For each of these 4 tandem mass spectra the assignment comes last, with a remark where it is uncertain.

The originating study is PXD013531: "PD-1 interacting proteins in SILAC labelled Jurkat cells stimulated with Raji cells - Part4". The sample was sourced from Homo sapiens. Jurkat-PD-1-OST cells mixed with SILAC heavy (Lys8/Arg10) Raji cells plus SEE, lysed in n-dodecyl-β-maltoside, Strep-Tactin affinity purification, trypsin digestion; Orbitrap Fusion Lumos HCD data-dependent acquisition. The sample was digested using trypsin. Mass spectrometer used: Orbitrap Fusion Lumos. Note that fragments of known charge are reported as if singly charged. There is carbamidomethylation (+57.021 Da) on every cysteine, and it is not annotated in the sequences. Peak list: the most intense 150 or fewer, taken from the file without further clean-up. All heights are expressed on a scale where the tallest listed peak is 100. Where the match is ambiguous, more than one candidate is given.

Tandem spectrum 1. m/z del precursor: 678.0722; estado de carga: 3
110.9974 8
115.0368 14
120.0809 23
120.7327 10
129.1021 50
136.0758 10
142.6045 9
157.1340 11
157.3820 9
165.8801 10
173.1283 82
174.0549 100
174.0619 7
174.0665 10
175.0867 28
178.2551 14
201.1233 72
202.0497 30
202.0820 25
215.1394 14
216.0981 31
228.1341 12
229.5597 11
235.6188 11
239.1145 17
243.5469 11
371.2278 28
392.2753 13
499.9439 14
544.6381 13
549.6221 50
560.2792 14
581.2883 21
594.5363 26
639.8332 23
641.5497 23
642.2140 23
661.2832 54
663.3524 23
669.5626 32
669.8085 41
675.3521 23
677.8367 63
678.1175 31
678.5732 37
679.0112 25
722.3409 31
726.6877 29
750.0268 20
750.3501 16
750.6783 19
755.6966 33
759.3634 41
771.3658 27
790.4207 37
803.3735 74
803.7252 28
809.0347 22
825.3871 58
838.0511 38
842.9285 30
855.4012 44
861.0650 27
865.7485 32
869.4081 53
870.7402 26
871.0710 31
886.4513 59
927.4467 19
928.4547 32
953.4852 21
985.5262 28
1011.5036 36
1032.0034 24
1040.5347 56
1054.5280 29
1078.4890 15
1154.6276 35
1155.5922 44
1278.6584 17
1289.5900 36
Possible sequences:
1) VLASGDNNRIPVIGPLKIR	60%
Measured neutral mass: 2031.195 Da
What each peak is: 1040.5347 -> b10; 371.2278 -> b4; 771.3658 -> b8; 927.4467 -> b9

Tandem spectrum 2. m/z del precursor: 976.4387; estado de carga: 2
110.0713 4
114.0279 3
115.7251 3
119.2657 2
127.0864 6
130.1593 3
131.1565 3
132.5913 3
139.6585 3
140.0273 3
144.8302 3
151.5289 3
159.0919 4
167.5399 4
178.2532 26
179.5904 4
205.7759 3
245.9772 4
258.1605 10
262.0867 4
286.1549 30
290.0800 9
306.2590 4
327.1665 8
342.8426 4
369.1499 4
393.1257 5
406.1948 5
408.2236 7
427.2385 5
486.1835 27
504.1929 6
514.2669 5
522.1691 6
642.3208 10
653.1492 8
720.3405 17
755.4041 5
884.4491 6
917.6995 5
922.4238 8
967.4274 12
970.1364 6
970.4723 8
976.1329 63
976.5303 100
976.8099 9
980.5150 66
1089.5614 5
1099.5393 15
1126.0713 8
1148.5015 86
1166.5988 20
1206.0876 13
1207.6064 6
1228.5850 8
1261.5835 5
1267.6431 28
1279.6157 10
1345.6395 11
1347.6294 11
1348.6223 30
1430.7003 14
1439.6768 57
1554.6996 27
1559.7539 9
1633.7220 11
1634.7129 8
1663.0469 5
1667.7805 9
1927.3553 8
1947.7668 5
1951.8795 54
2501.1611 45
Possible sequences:
1) MTCEYTWPNHLLGSDK	90%
Molecular formula: C85H126N22O27S2
From protein: Unconventional myosin-Ig (MYO1G, B0I1T2)
Measured neutral mass: 1950.863 Da
What each peak is: 980.5150 -> y9; 1951.8795 -> parent; 1267.6431 -> y11; 1166.5988 -> y10; 1430.7003 -> y12; 967.4274 -> parent-H2O^2; 1559.7539 -> y13; 522.1691 -> b4; 406.1948 -> y4; 393.1257 -> b3; 110.0713 -> H immonium; 159.0919 -> W immonium

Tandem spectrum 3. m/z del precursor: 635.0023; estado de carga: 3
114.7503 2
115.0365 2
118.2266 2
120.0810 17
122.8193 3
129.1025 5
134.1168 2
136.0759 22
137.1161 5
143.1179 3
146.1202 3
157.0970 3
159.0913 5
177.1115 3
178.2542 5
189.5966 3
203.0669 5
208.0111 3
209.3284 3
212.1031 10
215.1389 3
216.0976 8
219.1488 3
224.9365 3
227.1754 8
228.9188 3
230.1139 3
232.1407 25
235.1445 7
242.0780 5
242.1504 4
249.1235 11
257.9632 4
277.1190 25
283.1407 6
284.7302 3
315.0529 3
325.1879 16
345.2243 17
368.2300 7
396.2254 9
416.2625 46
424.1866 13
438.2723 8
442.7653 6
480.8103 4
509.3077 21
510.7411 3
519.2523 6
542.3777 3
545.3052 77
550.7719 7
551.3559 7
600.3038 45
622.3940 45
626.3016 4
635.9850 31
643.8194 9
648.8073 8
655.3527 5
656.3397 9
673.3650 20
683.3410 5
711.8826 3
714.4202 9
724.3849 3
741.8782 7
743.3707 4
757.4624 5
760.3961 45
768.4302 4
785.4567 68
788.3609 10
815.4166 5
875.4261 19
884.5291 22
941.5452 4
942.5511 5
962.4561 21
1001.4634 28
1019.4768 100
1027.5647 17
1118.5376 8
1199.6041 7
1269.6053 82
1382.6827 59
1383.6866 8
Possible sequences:
1) APNILLYVGSDSQEALGR	99%
Molecular formula: C83H135N23O28
From protein: Biotin--protein ligase (HLCS, P50747)
Measured neutral mass: 1901.985 Da
What each peak is: 1019.4768 -> y10; 545.3052 -> y5; 785.4567 -> b7; 416.2625 -> y4; 760.3961 -> y7; 622.3940 -> b6; 1001.4634 -> y10-H2O; 232.1407 -> y2; 136.0759 -> Y immonium; 884.5291 -> b8; 509.3077 -> b5; 962.4561 -> y9; 673.3650 -> y6; 875.4261 -> y8; 345.2243 -> y3; 325.1879 -> internal PNI; 212.1031 -> internal PN; 714.4202 -> internal PNILLY; 396.2254 -> b4; 656.3397 -> y6-NH3; 227.1754 -> internal IL; 438.2723 -> internal PNIL; 1118.5376 -> y11; 216.0976 -> internal SQ; 551.3559 -> internal PNILL; 368.2300 -> a4; 550.7719 -> y11-H2O^2; 283.1407 -> b3; 203.0669 -> internal SD; 655.3527 -> y6-H2O; 129.1025 -> internal VG-CO; 757.4624 -> a7; 942.5511 -> b9 isotope; 768.4302 -> b7-NH3; 242.1504 -> internal ALG; 941.5452 -> b9; 743.3707 -> y7-NH3; 157.0970 -> internal VG

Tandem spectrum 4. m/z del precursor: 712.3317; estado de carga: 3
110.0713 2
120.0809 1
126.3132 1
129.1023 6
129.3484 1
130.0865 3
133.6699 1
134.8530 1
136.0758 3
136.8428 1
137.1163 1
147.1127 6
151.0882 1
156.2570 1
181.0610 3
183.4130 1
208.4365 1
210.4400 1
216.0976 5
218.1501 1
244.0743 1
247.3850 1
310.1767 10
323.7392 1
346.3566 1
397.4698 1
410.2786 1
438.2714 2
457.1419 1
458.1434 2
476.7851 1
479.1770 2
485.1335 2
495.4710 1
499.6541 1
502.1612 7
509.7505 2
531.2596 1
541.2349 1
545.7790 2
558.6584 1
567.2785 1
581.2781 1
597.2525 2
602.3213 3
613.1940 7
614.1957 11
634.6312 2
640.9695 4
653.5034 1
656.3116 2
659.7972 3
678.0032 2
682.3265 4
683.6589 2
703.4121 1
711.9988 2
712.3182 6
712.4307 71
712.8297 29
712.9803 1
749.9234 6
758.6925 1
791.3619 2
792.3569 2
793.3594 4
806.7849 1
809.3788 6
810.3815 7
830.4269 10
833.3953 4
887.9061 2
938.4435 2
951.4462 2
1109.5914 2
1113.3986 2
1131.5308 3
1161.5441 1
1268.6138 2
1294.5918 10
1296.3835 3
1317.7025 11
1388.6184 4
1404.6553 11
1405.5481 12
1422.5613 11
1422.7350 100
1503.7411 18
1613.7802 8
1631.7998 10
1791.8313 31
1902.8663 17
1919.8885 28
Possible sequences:
1) SQQCQGNELTRPSASSQEK	90%
Molecular formula: C83H139N29O35S
From protein: Transcription termination factor 2 (TTF2, Q9UNY4)
Measured neutral mass: 2133.973 Da
What each peak is: 1791.8313 -> y16; 1919.8885 -> y17; 1503.7411 -> y14; 1902.8663 -> y17-NH3; 1631.7998 -> y15; 1613.7802 -> y15-H2O; 147.1127 -> y1; 129.1023 -> y1-H2O; 216.0976 -> b2; 833.3953 -> y8; 602.3213 -> y11^2; 130.0865 -> y1-NH3; 545.7790 -> y10^2; 951.4462 -> y17-H2O^2; 887.9061 -> y16-NH3^2